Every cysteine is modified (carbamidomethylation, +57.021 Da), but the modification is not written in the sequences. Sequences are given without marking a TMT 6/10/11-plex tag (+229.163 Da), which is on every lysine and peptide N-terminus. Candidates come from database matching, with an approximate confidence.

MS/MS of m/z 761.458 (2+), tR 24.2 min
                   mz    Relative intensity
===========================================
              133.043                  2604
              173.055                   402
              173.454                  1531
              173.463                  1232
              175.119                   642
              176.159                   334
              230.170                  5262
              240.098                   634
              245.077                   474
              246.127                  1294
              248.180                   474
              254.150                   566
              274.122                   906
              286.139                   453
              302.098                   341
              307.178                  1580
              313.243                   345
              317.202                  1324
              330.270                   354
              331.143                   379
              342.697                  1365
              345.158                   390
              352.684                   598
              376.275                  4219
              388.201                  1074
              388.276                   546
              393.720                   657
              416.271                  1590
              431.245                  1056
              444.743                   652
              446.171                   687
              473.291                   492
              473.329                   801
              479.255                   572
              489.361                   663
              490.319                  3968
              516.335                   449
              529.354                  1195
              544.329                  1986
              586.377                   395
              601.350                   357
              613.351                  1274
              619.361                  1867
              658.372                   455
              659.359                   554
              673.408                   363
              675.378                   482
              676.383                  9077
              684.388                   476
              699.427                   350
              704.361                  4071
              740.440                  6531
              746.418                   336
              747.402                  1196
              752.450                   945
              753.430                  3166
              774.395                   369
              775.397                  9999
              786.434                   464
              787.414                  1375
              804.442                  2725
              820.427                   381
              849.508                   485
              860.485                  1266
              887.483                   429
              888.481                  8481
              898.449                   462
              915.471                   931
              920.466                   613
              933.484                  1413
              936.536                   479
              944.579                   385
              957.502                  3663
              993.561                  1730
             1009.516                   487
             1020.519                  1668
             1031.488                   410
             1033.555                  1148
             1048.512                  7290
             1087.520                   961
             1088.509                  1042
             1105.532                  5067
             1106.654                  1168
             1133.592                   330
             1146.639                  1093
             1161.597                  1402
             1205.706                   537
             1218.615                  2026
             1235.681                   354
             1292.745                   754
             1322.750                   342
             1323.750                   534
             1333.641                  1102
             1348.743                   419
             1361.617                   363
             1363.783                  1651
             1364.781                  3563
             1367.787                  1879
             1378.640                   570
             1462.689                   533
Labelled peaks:
m/z 376.275: y1 +K
m/z 489.361: y2 +I
m/z 849.508: y5 +SCL
m/z 936.536: y6 +S
m/z 993.561: y7 +G
m/z 1106.654: y8 +I
m/z 1205.706: y9 +V
m/z 317.202: b1 +S
m/z 416.271: b2 +V
m/z 529.354: b3 +I
m/z 586.377: b4 +G
m/z 673.408: b5 +S
m/z 920.466: b7 +SC
m/z 1033.555: b8 +L
m/z 1146.639: b9 +I
m/z 388.276: a2
m/z 752.450: parent-H2O++
m/z 133.043: imm C(cam)
m/z 230.170: tag ion
Proposed peptide: SVIGSSCLIK (confidence 90%)
Chemical formula: C61[13C]8H122N14[15N]2O19S
Explained intensity: 18%
Backbone bonds with an ion: 8 of 9
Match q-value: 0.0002
Source protein: Translation initiation factor eIF2B subunit gamma (EIF2B3, Q9NR50)
Residues: 373-382

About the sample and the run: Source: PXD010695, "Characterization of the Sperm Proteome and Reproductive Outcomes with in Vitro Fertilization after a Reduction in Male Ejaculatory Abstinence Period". Origin (species): Homo sapiens. Proteins were cut into peptides with trypsin. Instrument: Orbitrap Fusion; fragmentation: HCD.